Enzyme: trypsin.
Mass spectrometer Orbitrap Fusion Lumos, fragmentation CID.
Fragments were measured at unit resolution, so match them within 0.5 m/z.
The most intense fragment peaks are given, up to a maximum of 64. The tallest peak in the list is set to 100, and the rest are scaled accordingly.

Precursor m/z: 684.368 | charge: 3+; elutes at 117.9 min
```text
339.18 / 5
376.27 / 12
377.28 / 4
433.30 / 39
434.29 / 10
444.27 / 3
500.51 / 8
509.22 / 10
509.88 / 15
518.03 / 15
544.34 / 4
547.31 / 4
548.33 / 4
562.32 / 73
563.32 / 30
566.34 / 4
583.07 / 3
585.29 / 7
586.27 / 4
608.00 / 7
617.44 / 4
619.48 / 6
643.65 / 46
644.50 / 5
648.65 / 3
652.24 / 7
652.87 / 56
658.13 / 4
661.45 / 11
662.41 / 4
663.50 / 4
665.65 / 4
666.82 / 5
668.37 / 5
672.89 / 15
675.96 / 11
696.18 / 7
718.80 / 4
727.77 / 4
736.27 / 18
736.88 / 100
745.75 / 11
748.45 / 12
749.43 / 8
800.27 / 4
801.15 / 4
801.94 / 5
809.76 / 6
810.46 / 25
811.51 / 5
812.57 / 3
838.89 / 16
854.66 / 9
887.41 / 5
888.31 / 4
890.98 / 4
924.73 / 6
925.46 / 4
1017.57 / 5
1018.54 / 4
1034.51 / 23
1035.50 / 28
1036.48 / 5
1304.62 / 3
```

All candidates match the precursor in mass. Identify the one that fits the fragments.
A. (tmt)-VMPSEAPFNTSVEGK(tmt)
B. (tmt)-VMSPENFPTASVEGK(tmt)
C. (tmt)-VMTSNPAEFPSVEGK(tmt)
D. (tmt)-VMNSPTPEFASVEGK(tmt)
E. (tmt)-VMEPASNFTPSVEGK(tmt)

Answer: B ((tmt)-VMSPENFPTASVEGK(tmt)).

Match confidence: 99%
Fragment assignments:
| m/z | ion |
|---|---|
| 376.27 | y1 |
| 377.28 | y1 M+1 |
| 433.30 | y2 |
| 434.29 | y2 M+1 |
| 509.22 | y8^2 or b7-H2O^2 |
| 518.03 | b7^2 |
| 544.34 | y3-H2O |
| 547.31 | b3 |
| 562.32 | y3 |
| 563.32 | y3 M+1 |
| 566.34 | b8^2 |
| 583.07 | y9^2 |
| 643.65 | b10-H2O^2 |
| 661.45 | y4 |
| 662.41 | y4 M+1 |
| 745.75 | b12^2 |
| 748.45 | y5 |
| 838.89 | b14^2 |
| 887.41 | b6 |
| 888.31 | b6 M+1 |
| 1017.57 | y8 |
| 1034.51 | b7 |